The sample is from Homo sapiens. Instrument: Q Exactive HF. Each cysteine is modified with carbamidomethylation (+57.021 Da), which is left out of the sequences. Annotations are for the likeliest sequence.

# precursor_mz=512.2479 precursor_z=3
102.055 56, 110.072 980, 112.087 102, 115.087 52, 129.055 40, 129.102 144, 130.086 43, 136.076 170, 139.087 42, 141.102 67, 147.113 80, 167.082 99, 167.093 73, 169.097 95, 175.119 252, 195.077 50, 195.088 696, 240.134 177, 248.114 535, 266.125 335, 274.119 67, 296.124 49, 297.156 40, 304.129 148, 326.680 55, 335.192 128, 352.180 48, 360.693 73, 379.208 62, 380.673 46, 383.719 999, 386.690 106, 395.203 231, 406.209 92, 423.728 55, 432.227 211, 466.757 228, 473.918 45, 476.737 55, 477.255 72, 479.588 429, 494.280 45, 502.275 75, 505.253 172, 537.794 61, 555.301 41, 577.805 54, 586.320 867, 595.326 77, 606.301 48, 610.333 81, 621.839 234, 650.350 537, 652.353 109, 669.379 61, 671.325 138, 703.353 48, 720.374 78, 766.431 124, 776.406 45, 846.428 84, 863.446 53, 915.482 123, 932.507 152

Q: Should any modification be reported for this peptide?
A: Yes, it bears phosphorylation on S8.

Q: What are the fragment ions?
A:
175.119 → y1 +R
669.379 → y6
335.192 → y6(2+)
766.431 → y7 +P
383.719 → y7(2+)
195.088 → b2 +HG
266.125 → b3 +A
505.253 → b6 +PAA
555.301 → y5-NH3
652.353 → y6-NH3
326.680 → y6-NH3(2+)
932.507 → y9-H3PO4
466.757 → y9-H3PO4(2+)
502.275 → y10-H3PO4(2+)
537.794 → y11-H3PO4(2+)
586.320 → y12-H3PO4(2+)
621.839 → y13-H3PO4(2+)
650.350 → y14-H3PO4(2+)
248.114 → b3-H2O
671.325 → b8-H3PO4
167.093 → a2
477.255 → a6
479.588 → parent-H3PO4(3+)
141.102 → internal AP-CO
169.097 → internal AP
240.134 → internal APA
297.156 → internal GAPA
110.072 → immonium H
112.087 → immonium R-NH3

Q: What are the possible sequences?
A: HGAPAAPS[Phospho]PPPRGSR
How sure: very high
Alternative assignments: n/a

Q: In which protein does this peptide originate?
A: TBC1 domain family member 10B (TBC1D10B, Q4KMP7), residues 15 to 29.

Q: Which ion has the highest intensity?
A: Ion: y7(2+). m/z: 383.719. Corresponds to the last 7 residues (PPPRGSR), charge 2+.

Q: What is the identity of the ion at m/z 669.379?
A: The signal at m/z 669.379 corresponds to y6, namely the last 6 residues (PPRGSR), charge 1+.